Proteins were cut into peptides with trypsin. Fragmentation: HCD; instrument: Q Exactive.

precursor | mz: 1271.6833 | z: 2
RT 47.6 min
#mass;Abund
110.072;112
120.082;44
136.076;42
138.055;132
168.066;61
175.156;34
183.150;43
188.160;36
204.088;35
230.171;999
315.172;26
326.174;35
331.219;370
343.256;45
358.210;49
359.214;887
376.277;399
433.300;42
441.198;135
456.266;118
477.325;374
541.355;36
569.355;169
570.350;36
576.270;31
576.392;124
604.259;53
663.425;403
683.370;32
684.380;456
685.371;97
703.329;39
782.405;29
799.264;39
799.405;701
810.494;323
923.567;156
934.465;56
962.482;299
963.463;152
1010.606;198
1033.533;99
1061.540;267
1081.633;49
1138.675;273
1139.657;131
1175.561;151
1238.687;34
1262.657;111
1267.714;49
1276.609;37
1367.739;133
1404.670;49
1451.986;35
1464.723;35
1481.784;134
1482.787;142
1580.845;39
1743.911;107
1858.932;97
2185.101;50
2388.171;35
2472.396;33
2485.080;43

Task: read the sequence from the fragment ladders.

For the precursor at m/z 1271.6833 in charge state 2+, the neutral mass is 2541.352 Da.

For the y series, read from the C-terminus and start from water plus a proton (19.018):
y1 376.277: +357.259 = K(+229.16)
y2 477.325: +101.048 = T
y3 576.392: +99.067 = V
y4 663.425: +87.033 = S
y5 810.494: +147.069 = F
y6 923.567: +113.073 = L/I
y7 1010.606: +87.039 = S
y8 1081.633: +71.027 = A
Final y -> MH+: 1460.73 = residues left unassigned

b ladder as read from the N-terminus, with a proton (1.007) as the base:
b1 359.214: +358.207 = E with the terminal +229.16
b2 456.266: +97.052 = P
b3 569.355: +113.089 = L/I
b4 684.380: +115.025 = D
b5 799.405: +115.025 = D
b6 962.482: +163.077 = Y
b7 1061.540: +99.058 = V
b(n) 1404.670: +343.130 = residues left unassigned

Joining the ladders at b 1404.670 and y 1081.633: 57.06 = G

Sequence with mass gaps: [TMT6plex]-EPLDDYV(343.130 Da)GASLFSVTK[TMT6plex]. I and L are not distinguished.

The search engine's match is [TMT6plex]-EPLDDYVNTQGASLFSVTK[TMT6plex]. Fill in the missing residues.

343.130 = NTQ (calculated 343.149)
Whole peptide: calculated 2541.337 Da, measured 2541.352.

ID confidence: 0.99
What each peak is:
  120.082 Imm-F
  136.076 Imm-Y
  230.171 tag ion
  326.174 internal PLD
  331.219 a1
  359.214 b1
  376.277 y1
  441.198 internal PLDD
  456.266 b2
  477.325 y2
  541.355 a3
  569.355 b3
  576.392 y3
  604.259 internal PLDDY
  663.425 y4
  684.380 b4
  703.329 internal PLDDYV
  799.405 b5
  810.494 y5
  923.567 y6
  962.482 b6
  1010.606 y7
  1061.540 b7
  1081.633 y8
  1138.675 y9
  1175.561 b8
  1262.657 precursor-18^2+
  1276.609 b9
  1404.670 b10